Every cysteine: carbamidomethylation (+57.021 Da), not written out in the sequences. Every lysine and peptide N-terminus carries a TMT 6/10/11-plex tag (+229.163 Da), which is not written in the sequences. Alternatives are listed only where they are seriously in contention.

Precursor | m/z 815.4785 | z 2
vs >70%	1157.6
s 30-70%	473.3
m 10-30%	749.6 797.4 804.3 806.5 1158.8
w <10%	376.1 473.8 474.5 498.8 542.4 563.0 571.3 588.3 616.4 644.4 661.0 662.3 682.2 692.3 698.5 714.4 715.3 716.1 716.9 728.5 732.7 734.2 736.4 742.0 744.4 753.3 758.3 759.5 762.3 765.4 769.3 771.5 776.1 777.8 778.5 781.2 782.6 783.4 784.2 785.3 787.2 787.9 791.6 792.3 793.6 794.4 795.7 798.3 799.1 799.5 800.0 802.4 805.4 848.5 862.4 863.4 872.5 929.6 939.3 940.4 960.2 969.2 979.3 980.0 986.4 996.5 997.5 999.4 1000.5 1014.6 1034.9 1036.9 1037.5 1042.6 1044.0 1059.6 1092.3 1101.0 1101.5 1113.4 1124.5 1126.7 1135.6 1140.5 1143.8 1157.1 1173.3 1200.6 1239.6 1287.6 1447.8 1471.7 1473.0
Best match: SLWQQGIDPK, probability 99%
Formula: C69[13C]8H122N16[15N]2O20
Monoisotopic mass: 1628.9292 Da
Matched intensity: 45%
Bonds covered: 7 of 9
Protein: Protein YhjJ (yhjJ, P37648)
Protein positions: 99-108
Taxon: Escherichia coli
Identified fragments: 473.3 y2; 571.3 y3-NH3; 616.4 b3; 744.4 b4; 806.5 prec-H2O(2+); 872.5 b5; 929.6 b6; 996.5 y7-H2O; 1042.6 b7; 1140.5 b8-NH3; 1157.6 b8; 1158.8 b8 iso1; 1200.6 y8

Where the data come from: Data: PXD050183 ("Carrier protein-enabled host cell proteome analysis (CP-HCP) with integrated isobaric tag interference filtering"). Derived from Escherichia coli. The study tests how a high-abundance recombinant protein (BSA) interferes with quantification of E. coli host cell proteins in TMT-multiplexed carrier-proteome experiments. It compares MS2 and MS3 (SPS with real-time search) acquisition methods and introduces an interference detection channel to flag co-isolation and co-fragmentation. The sample: strain: DH5-alpha; material: cell lysate digest; medium: LB broth. Proteins were subjected to digestion with trypsin. MS2 spectra: CID, acquired on Orbitrap Fusion. Low-resolution MS/MS; allow 0.5 m/z on fragment masses.